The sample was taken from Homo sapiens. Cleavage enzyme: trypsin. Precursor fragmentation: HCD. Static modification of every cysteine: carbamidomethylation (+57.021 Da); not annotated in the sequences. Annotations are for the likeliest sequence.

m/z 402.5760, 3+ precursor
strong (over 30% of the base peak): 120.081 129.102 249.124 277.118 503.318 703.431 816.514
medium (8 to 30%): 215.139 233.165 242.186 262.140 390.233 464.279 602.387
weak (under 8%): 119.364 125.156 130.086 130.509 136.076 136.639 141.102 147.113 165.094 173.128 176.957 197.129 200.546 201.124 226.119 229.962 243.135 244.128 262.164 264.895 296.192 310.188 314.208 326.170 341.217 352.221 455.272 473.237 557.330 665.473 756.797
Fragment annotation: 120.081 is immonium F; 249.124 is int. FE-CO; 703.431 is y6+; 277.118 is int. FE; 503.318 is y4+; 816.514 is y7+; 129.102 is y1-H2O+; 233.165 is a2+; 464.279 is b8-NH3++; 215.139 is int. LT; 262.140 is y2+; 602.387 is y5+; 390.233 is y3+; 242.186 is int. IK; 197.129 is int. LT-H2O; 147.113 is y1+; 201.124 is int. TV; 352.221 is y6++; 130.086 is y1-NH3+; 173.128 is int. TV-CO; 243.135 is int. EL; 314.208 is int. LTV; 244.128 is y2-H2O+
Peptide: IFELTVIKDK
Confidence: secure
Theoretical neutral mass: 1204.7067 Da
Precursor mass error: -0.5 ppm
Protein match: CUGBP Elav-like family member 3 (CELF3, Q5SZQ8)
Position in protein: 33-42
Species: Homo sapiens
Stretches of unproven order: I1-E3